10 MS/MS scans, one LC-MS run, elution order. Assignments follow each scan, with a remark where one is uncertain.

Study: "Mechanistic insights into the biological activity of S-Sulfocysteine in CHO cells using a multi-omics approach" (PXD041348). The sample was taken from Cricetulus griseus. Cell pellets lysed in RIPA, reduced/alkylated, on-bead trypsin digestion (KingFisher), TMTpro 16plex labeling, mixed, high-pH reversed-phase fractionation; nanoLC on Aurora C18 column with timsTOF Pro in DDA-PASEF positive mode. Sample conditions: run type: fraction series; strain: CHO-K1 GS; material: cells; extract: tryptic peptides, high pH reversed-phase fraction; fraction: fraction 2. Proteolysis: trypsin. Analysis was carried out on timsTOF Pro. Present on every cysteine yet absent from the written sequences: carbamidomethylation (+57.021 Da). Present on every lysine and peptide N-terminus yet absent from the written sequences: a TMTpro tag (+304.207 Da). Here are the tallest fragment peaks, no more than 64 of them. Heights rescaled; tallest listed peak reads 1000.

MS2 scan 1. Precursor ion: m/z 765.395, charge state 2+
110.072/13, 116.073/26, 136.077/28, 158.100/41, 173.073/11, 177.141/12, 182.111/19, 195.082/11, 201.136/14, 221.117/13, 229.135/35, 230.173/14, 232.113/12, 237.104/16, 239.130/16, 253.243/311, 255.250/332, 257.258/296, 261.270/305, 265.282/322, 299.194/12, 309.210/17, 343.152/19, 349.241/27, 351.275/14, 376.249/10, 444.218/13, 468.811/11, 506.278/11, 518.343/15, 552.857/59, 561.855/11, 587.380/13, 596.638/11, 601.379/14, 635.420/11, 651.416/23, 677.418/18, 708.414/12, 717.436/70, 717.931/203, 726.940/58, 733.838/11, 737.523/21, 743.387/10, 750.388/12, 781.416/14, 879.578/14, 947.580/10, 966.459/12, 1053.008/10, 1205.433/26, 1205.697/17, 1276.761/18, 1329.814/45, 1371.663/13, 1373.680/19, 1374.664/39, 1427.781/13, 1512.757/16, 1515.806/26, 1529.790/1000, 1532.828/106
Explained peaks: {"imm(Y)": 136.077, "b1": 376.249, "b4": 677.418, "y9": 966.459, "p": 1529.790}
Best hit: ASTINGYEGTGR
Conf.: 45%
Other candidates: none

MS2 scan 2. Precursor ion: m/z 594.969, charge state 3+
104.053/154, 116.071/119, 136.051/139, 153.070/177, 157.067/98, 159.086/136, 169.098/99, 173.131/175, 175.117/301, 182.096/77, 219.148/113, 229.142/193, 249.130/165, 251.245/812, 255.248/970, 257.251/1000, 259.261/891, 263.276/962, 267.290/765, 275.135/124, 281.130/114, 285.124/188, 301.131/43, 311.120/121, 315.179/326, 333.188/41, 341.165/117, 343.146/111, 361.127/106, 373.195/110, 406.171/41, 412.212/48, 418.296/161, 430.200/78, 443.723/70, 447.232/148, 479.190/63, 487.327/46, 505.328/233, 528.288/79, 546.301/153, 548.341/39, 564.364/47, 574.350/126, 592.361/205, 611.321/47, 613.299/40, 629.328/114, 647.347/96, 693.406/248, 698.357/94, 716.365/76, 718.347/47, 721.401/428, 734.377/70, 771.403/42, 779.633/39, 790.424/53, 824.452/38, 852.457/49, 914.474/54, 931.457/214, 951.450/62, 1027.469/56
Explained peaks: no assignments
Best hit: no peptide assigned

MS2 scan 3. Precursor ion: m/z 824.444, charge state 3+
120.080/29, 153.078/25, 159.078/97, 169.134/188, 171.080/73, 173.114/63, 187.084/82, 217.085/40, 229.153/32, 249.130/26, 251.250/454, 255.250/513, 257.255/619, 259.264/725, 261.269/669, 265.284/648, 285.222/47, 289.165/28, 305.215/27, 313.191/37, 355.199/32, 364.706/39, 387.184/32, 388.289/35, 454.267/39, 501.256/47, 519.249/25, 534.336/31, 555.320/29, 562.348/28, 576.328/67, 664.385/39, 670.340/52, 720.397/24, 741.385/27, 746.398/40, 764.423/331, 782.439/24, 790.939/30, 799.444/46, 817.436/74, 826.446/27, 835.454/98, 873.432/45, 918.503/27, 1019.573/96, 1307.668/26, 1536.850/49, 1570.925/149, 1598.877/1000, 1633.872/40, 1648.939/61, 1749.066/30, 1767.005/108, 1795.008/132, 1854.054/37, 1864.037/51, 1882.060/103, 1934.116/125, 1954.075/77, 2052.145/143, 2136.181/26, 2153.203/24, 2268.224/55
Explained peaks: {"intact tag": 305.215, "internal PVSA": 355.199, "internal PVSAV": 454.267, "y5": 519.249, "b3": 576.328, "b5-H2O": 746.398, "b5": 764.423, "b10-H2O++": 790.939, "b6-H2O": 817.436, "b6": 835.454, "y9": 873.432, "b7-H2O": 918.503, "b10": 1598.877, "a12": 1767.005, "b12": 1795.008, "a13": 1854.054, "b13-H2O": 1864.037, "b13": 1882.060, "b15": 2052.145, "b16-NH3": 2136.181, "b16": 2153.203, "b17": 2268.224}
Best hit: VGDSTATTEKPVSAVTDAN
Conf.: 99%
Other candidates: none

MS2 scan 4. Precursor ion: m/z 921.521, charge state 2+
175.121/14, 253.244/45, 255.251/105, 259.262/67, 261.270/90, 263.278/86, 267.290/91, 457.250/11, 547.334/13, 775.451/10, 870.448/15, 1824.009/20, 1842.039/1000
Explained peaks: {"y1": 175.121, "y4": 457.250, "b2": 547.334, "b4": 775.451, "p": 1842.039}
Best hit: LELDGQQVVVPQGR
Conf.: 90%
Other candidates: none

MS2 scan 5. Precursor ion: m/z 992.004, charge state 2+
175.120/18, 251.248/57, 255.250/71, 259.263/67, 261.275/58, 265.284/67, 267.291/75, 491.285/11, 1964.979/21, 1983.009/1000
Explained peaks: {"y1": 175.120, "b2": 491.285, "p": 1983.009}
Best hit: ADNAGYDSADLVAQLR
Conf.: 60%
Other candidates: none

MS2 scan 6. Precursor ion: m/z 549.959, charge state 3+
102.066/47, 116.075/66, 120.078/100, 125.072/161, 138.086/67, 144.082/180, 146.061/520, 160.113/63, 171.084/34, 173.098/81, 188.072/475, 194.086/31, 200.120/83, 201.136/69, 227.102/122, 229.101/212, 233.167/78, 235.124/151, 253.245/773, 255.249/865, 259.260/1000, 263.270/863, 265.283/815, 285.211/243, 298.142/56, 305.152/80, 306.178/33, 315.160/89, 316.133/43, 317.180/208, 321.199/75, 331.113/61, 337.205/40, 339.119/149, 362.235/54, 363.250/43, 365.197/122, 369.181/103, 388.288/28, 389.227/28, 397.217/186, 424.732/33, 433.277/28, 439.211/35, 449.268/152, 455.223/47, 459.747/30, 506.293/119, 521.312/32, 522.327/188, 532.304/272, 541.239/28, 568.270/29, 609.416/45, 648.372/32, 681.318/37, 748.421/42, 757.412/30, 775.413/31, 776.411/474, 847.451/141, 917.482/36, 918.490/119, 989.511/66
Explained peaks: {"y2-NH3": 316.133, "b1": 362.235, "b2": 449.268, "a3": 522.327, "b3-H2O": 532.304, "a5": 748.421, "b5": 776.411, "b6": 847.451, "b7": 918.490, "b8": 989.511}
Best hit: GSTPEAAAQVVQW
Conf.: 75%
Other candidates: none

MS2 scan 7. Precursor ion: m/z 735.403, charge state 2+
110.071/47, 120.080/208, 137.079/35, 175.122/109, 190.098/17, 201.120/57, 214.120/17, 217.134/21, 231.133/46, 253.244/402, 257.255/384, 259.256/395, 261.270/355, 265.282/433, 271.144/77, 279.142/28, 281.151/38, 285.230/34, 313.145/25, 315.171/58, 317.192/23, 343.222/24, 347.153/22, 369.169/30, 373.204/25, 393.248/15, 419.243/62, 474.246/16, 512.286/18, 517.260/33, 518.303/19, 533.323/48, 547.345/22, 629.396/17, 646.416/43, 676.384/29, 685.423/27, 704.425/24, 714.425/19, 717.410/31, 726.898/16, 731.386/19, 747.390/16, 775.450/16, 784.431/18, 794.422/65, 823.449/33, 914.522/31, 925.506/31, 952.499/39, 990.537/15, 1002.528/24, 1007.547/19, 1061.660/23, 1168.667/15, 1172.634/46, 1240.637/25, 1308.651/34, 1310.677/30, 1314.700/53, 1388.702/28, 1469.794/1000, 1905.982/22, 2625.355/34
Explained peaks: {"imm(F)": 120.080, "y1": 175.122, "y5-H2O++": 315.171, "y3": 419.243, "y4": 518.303, "b2": 547.345, "b3": 676.384, "p-NH3++": 726.898, "y6": 794.422, "b4": 823.449, "b5": 952.499, "p": 1469.794}
Best hit: ELEFEVPFR
Conf.: 65%
Other candidates: none

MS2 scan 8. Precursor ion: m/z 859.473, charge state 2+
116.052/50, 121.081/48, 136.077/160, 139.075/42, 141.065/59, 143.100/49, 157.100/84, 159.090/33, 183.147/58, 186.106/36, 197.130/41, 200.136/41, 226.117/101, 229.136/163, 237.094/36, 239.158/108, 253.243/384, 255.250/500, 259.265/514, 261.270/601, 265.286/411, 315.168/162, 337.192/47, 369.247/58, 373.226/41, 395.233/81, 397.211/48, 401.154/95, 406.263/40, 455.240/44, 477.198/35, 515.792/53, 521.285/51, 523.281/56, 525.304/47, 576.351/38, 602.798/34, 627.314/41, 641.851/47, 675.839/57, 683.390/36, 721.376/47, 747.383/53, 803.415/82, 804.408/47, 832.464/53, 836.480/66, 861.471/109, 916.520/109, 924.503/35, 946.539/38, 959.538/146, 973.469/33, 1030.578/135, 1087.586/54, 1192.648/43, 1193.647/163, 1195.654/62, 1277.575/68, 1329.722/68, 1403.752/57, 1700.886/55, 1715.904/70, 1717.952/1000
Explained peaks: {"imm(Y)": 136.077, "y3": 315.168, "b2": 521.285, "y5": 525.304, "b4": 747.383, "b6": 959.538, "b7": 1030.578, "b8": 1193.647, "b10": 1403.752}
Best hit: DTPELVAYPLPQA
Conf.: 45%
Other candidates: none

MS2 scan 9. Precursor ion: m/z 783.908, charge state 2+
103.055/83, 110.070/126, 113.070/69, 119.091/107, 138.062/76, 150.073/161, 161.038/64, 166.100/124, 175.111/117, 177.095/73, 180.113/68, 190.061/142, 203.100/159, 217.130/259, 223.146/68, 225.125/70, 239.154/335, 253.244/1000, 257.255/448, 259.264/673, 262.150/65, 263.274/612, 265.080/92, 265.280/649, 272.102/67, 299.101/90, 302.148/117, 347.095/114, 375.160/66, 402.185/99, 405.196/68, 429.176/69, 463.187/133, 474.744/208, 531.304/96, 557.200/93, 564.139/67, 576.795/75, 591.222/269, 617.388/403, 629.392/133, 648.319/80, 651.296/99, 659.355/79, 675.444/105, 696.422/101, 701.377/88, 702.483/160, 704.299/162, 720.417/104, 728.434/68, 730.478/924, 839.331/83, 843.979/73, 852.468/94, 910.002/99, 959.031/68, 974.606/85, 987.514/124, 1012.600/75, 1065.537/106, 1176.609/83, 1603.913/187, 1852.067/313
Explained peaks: no assignments
Best hit: no confident match

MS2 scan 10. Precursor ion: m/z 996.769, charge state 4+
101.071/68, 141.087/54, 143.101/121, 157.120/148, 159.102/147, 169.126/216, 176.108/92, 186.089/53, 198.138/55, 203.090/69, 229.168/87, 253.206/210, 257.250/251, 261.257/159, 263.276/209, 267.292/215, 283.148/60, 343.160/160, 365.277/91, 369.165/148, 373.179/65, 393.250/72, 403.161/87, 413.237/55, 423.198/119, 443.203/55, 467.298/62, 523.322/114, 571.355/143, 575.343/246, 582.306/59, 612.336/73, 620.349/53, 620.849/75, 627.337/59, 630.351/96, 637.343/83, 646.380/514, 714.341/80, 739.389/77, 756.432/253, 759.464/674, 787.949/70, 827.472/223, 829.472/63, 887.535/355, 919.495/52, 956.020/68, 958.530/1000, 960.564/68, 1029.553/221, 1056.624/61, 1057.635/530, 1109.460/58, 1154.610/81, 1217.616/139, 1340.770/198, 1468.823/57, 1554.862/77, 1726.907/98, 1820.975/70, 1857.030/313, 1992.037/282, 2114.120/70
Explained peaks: {"imm(Q)": 101.071, "internal GQ": 186.089, "internal VDAG": 343.160, "y4-NH3": 467.298, "y5": 571.355, "b3": 575.343, "b4": 646.380, "y7": 756.432, "b5": 759.464, "y8": 827.472, "b6": 887.535, "y9": 958.530, "y10": 1029.553, "b8": 1057.635, "b11": 1340.770, "b12": 1468.823, "b15": 1726.907}
Best hit: AQAALQAVN(-nh3)SVQSGNLALAASAAAVDAGM(ox)AMAGQSPVLR
Conf.: 25%
Other candidates: AQAALQAVNSVQSGN(-nh3)LALAASAAAVDAGM(ox)AMAGQSPVLR (5%)
Too few site-determining ions to place the modification firmly.